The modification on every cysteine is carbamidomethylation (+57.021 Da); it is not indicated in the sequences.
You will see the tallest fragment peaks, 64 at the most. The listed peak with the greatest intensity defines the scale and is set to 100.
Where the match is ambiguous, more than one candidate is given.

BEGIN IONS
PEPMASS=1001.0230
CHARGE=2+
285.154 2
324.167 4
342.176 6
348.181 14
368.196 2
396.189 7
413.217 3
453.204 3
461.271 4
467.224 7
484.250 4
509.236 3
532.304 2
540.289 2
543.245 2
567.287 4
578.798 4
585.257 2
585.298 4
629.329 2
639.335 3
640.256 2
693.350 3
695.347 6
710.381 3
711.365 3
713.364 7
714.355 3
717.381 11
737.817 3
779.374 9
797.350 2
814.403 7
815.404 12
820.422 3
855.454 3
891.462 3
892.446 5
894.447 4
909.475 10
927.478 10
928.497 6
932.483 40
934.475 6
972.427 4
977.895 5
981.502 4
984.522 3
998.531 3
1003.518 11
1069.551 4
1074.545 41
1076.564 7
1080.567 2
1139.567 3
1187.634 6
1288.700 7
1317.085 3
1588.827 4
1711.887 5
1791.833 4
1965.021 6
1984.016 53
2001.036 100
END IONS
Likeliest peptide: QAAAAATQTIAASQNAAISNK (confidence 99%)
Modified residues: none; Formula: C82H141N27O31; Calculated monoisotopic mass: 2000.0287 Da; Precursor mass error: +1.4 ppm; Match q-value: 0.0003; Source protein: Talin-2 (Tln2, Q71LX4); Measured neutral mass: 2000.031 Da
Labelled peaks: 285.154 [internal AAAA], 324.167 [b4-H2O], 342.176 [b4], 348.181 [y3], 396.189 [b5-NH3], 413.217 [b5], 461.271 [y4], 467.224 [b6-NH3], 484.250 [b6], 532.304 [y5], 567.287 [b7-H2O], 585.298 [b7], 695.347 [b8-H2O], 713.364 [b8], 717.381 [y7], 814.403 [b9], 909.475 [b10-H2O], 927.478 [b10], 928.497 [y20-NH3++], 932.483 [y9], 981.502 [b11-NH3], 998.531 [b11], 1003.518 [y10], 1069.551 [b12], 1074.545 [y11], 1139.567 [b13-NH3], 1187.634 [y12], 1288.700 [y13], 1588.827 [y16], 2001.036 [precursor]

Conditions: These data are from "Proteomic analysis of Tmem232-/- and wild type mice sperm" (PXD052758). This sample is of Mus musculus origin. Conditions of this sample: material: sperm from caudal epididymis; time: 8 weeks old; multiplexed genotypes: Tmem232 knockout and wild type. Protein digestion was performed with trypsin. Instrument used: timsTOF Pro. Note that fragments of known charge are reported as if singly charged.